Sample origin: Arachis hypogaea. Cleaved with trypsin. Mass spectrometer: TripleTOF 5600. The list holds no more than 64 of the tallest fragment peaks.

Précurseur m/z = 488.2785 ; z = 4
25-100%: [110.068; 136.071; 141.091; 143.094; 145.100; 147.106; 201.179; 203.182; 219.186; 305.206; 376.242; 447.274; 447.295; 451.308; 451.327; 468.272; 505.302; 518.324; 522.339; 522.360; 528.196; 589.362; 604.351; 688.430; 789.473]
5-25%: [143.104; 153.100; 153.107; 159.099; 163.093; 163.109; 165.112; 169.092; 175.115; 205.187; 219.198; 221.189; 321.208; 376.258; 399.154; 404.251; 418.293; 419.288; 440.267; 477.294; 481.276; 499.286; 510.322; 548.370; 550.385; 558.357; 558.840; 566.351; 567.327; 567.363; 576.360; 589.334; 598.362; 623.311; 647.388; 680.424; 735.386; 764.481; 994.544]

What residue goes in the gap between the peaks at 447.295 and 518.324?
The separation is 71.029, consistent with alanine (A) at residue mass 71.037.

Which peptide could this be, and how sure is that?
1. [iTRAQ8plex]-AAAAVTPANDELAK[iTRAQ8plex] (99%)

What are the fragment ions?
m/z 419.288: a2
m/z 440.267: y5²⁺
m/z 447.295: b2
m/z 451.327: y1
m/z 518.324: b3
m/z 522.360: y2
m/z 589.362: b4
m/z 688.430: b5
m/z 764.481: y4
m/z 789.473: b6